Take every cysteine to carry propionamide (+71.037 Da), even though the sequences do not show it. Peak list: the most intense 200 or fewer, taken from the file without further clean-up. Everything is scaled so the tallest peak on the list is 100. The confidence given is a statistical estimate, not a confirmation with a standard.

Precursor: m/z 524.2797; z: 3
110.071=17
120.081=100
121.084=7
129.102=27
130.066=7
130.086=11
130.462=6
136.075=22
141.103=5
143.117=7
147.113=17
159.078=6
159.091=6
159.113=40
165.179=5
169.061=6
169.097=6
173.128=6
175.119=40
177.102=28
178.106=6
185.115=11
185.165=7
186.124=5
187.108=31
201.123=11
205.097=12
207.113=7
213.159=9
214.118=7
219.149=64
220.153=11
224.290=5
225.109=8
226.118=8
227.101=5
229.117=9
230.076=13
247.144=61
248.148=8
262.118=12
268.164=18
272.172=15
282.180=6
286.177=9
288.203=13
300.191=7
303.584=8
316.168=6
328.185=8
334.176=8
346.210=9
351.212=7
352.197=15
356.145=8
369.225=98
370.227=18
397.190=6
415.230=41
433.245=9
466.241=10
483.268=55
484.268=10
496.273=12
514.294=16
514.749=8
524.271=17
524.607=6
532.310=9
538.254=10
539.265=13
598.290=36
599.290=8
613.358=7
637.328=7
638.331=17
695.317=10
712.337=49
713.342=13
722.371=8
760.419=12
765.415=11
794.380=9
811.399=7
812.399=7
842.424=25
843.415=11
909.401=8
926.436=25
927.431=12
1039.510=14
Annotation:
mz,ion
120.08,imm(F)
121.08,imm(F) 13C
159.11,internal VS-CO
169.10,internal VS-H2O
175.12,y1
185.12,y3++
185.17,internal VL-CO
186.12,internal VN-CO
187.11,internal VS
201.12,internal LD-CO
213.16,internal VL
214.12,internal VN
219.15,a2
220.15,a2 13C
229.12,internal LD
230.08,internal ND
247.14,b2
248.15,b2 13C
268.16,internal VSV-H2O
272.17,y2
282.18,internal SVL-H2O
286.18,internal VSV
300.19,internal SVL
328.19,internal VLD
334.18,internal FVS
346.21,b3
351.21,y3-H2O
352.20,y3-NH3
369.23,y3
370.23,y3 13C
415.23,b4-H2O
433.25,b4
466.24,y4-NH3
483.27,y4
484.27,y4 13C
514.29,b5-H2O
532.31,b5
598.29,y5
599.29,y5 13C
695.32,y6-NH3
712.34,y6
713.34,y6 13C
760.42,b7
794.38,y7-NH3
811.40,y7
812.40,y7 13C
909.40,y8-NH3
926.44,y8
927.43,y8 13C
1039.51,y9
Candidates:
* VFVSVLDVNDNPPR (prob. 99%)
Molecular formula: C70H111N19O22
Theoretical neutral mass: 1569.8151 Da
Precursor error: +1.4 ppm
Intensity explained: 70%
Backbone bonds with an ion: 12 of 13
Protein: Cadherin-related family member 5 (CDHR5, A7E2Z4)
Residues: 103-116
Organism: Bos taurus
Measured neutral mass: 1569.817 Da

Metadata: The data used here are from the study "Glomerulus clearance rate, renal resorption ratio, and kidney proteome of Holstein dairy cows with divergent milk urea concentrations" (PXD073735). Sample source (organism): Bos taurus. Digestion of the proteins employed trypsin. Mass spectrometer: Q Exactive HF.